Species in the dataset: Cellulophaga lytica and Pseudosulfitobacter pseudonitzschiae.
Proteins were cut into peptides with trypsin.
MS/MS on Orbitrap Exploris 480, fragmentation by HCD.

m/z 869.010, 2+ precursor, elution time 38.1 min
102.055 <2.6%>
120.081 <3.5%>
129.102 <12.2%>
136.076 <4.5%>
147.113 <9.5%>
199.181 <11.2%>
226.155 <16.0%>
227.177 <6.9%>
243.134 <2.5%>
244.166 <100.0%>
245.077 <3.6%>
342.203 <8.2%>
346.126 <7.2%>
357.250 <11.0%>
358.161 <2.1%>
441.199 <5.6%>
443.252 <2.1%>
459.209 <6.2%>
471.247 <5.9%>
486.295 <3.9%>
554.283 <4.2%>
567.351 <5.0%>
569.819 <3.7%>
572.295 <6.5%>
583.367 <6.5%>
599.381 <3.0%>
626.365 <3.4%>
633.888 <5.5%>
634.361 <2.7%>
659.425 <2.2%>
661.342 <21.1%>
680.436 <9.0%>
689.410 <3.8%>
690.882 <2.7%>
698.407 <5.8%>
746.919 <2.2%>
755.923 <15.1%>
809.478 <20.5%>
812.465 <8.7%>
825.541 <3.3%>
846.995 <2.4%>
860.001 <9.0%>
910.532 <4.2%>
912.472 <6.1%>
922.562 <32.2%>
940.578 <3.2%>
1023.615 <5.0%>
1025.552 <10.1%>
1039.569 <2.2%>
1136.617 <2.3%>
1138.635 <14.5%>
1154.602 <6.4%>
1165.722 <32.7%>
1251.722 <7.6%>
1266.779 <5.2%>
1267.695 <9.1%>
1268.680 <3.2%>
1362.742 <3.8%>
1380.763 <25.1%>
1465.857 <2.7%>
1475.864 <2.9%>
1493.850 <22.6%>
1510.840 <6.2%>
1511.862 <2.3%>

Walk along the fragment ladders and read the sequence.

The precursor ion (m/z 869.010, charge 2+) has a neutral mass of 1736.005 Da.

The y ladder begins at 19.018 (water plus a proton) and is read from the C-terminus:
y1 147.113: +128.095 = K
y2 244.166: +97.053 = P
y3 357.250: +113.084 = L/I
y4 486.295: +129.045 = E
y5 599.381: +113.086 = L/I
y7 825.541: +226.160 = possibly L/I + L/I
y8 940.578: +115.037 = D
y10 1165.722: +225.144 = a gap that fits K + P (order open)
y11 1266.779: +101.057 = T
y13 1510.840: +244.061 = a gap that fits D + E (order open)
Taking the last y ion from MH+ leaves 226.17 = possibly L/I + L/I

The b ions, taken from the N-terminus, build up from a proton (1.007):
b2 227.177: +226.170 = possibly L/I + L/I
b3 342.203: +115.026 = D
b4 471.247: +129.044 = E
b5 572.295: +101.048 = T
b(n) 912.472: +340.177 = a stretch of undetermined residues
b(n) 1025.552: +113.080 = L/I
b(n) 1138.635: +113.083 = L/I
b(n) 1251.722: +113.087 = L/I
b(n) 1380.763: +129.041 = E
b(n) 1493.850: +113.087 = L/I
The last b ion falls 225.15 short of MH+ minus water, which corresponds to a gap that fits K + P (order open)

Result: [gap 226.170]DET[gap 225.144]DLLLELPK, incomplete where a mass is shown. L stands for leucine or isoleucine, which have the same mass.

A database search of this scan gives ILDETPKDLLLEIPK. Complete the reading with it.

IL accounts for the 226.170 gap (calc. 226.168).
PK accounts for the 225.144 gap (calc. 225.148).
The peptide's calculated mass is 1735.997 Da.

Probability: 0.99
Fragment matches: 102.055: Imm-E | 129.102: y1-H2O+ | 147.113: y1+ | 199.181: a2+ | 226.155: y2-H2O+ | 227.177: b2+ | 243.134: LE internal | 244.166: y2+ | 245.077: DE internal | 342.203: b3+ | 346.126: DET internal | 357.250: y3+ | 358.161: LDE internal | 443.252: a4+ | 459.209: LDET internal | 471.247: b4+ | 486.295: y4+ | 554.283: b5-H2O+ | 567.351: PKDLL internal | 569.819: b10++ | 572.295: b5+ | 583.367: y10++ | 599.381: y5+ | 626.365: b11++ | 633.888: y11++ | 680.436: PKDLLL internal | 689.410: y12-H2O++ | 690.882: b12++ | 698.407: y12++ | 746.919: y13-H2O++ | 755.923: y13++ | 812.465: y14++ | 825.541: y7+ | 860.001: parent-H2O++ | 912.472: b8+ | 922.562: y8-H2O+ | 940.578: y8+ | 1025.552: b9+ | 1138.635: b10+ | 1165.722: y10+ | 1251.722: b11+ | 1266.779: y11+ | 1362.742: b12-H2O+ | 1380.763: b12+ | 1465.857: a13+ | 1493.850: b13+ | 1510.840: y13+